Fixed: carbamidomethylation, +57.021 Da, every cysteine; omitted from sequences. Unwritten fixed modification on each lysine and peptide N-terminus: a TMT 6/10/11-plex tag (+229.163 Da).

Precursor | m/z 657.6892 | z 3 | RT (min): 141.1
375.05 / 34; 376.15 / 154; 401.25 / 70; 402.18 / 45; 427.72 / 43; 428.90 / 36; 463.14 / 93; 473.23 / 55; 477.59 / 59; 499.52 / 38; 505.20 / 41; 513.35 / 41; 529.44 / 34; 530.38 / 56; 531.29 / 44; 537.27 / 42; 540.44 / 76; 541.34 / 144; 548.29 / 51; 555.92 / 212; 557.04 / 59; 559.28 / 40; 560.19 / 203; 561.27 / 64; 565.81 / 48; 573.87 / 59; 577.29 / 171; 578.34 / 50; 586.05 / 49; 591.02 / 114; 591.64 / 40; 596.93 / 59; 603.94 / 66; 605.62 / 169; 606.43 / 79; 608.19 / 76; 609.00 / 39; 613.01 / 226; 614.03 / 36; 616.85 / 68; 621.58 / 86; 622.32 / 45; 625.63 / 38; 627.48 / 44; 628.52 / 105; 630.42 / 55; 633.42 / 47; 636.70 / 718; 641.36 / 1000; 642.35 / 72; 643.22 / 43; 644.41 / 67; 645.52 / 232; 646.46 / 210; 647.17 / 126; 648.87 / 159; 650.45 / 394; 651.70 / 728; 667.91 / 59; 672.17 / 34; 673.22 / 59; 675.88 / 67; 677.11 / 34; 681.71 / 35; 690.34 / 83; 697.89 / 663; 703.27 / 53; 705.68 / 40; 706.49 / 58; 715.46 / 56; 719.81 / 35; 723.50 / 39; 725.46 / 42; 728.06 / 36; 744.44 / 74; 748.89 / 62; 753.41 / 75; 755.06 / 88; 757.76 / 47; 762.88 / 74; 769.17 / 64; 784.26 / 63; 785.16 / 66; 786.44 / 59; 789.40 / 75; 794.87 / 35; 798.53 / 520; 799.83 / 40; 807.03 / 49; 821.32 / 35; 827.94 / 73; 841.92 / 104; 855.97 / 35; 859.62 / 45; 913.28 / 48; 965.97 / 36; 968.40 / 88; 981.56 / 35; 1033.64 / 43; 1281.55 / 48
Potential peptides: {"VTDEM(ox)FLEALNSK": "99%"}
Modified residues: oxidation on M5; Formula: C81[13C]8H145N17[15N]2O28S; Calculated mass: 1970.0436 Da; Share of listed intensity explained: 41%; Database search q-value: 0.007; From protein: Unconventional myosin-Id (MYO1D, O94832); Position in protein: 466-478; Taxon: Homo sapiens; Neutral mass: 1970.046 Da
Identified fragments: y_1 = 376.15, y_2 = 463.14, b_7^2+ = 541.34, y_3-H2O = 559.28, y_3-NH3 = 560.19, y_3-NH3 13C = 561.27, y_3 = 577.29, y_3 13C = 578.34, b_8^2+ = 605.62, b_9^2+ = 641.36, precursor-H2O^3+ = 651.70, y_4 = 690.34, b_10^2+ = 697.89, b_11^2+ = 755.06, b_12^2+ = 798.53, b_5 = 821.32, b_6 = 968.40, b_9 = 1281.55

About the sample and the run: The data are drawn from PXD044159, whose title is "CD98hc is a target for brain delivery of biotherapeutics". This one is from Homo sapiens. Brain capillaries lysed in DDM buffer, sonicated, reduced/alkylated, TCA-precipitated, LysC/trypsin digested, TMT 10-plex labelled, pooled, high-pH reversed-phase fractionated into 8 fractions; LC-MS2/MS3 on Orbitrap Fusion. Proteins were cut into peptides with trypsin. Which instrument and fragmentation? Orbitrap Fusion and CID. Fragment masses are of low resolution, good to about 0.5 m/z.